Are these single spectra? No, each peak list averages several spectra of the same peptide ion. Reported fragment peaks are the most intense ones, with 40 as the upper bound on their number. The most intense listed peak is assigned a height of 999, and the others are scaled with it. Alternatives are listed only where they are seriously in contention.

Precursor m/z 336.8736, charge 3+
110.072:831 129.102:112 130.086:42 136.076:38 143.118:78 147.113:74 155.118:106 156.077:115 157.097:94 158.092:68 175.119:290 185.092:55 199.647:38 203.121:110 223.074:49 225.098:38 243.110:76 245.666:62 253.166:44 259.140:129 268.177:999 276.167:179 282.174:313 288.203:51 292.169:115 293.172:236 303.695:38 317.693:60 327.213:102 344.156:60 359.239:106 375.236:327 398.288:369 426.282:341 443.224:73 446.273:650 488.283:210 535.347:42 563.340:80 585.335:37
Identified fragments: 175.119 (y1), 276.167 (y2), 375.236 (y3), 446.273 (y4), 292.169 (y5++), 327.213 (b3), 426.282 (b4), 563.340 (b5), 282.174 (b5++), 317.693 (b6++), 158.092 (y1-NH3), 259.140 (y2-NH3), 253.166 (b2-NH3), 398.288 (a4), 535.347 (a5), 129.102 (internal GV-CO), 157.097 (internal GV), 110.072 (immonium H)
Putative peptide: LRGVHAVTR
Confidence: 99%
Mods: none; Formula: C43H77N17O11; Matched intensity: 61%; Order not shown by the fragments: L1-G3

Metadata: Species: Escherichia coli. Spectra were acquired by HCD fragmentation.